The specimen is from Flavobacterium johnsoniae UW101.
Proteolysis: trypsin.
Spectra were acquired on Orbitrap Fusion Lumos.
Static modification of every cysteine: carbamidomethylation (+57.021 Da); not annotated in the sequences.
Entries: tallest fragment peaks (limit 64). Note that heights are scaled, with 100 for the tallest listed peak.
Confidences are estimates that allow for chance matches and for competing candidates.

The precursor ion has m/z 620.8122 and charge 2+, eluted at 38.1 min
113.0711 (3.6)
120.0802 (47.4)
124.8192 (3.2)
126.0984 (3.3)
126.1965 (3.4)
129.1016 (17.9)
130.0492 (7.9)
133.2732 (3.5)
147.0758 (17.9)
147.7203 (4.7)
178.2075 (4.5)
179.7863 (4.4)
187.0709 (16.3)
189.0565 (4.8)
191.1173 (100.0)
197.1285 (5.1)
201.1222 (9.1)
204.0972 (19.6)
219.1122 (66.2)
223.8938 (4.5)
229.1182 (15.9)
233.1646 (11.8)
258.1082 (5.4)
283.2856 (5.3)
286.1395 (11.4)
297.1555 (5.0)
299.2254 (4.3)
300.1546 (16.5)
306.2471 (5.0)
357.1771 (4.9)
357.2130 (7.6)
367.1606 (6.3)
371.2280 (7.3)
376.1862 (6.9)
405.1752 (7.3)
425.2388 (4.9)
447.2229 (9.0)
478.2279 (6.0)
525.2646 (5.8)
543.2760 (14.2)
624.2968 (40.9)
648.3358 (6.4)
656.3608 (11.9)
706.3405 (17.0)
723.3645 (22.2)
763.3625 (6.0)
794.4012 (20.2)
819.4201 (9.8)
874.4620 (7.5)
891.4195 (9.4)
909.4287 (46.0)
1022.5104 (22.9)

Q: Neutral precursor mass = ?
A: 1239.610 Da = 2 × (m/z − 1.00728).

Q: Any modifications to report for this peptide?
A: No, none to report.

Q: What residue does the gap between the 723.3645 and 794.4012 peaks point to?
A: A gap of 71.0367 fits alanine (A), residue mass 71.0371.

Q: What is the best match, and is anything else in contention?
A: AFIDAVKEYGQ [almost certain, 99%]

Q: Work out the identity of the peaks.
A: 120.0802 imm F, 130.0492 y1-NH3, 147.0758 y1, 187.0709 y2-NH3, 191.1173 a2, 201.1222 int(ID-CO), 204.0972 y2, 219.1122 b2, 229.1182 int(ID), 286.1395 int(DAV), 300.1546 int(IDA), 357.2130 int(VKE), 367.1606 y3, 376.1862 int(FID), 447.2229 b4, 478.2279 int(KEYG), 624.2968 y5, 706.3405 y6-NH3, 723.3645 y6, 794.4012 y7, 874.4620 b8, 891.4195 y8-H2O, 909.4287 y8, 1022.5104 y9

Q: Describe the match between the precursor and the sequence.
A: The mass error is -3.0 ppm, as the calculated m/z is 620.8141.

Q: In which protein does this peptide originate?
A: Uroporphyrinogen decarboxylase (hemE, A5FLE7), residues 331 to 341.

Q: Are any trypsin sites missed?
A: 1 missed: after K7.

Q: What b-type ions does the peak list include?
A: b2, b4 and b8.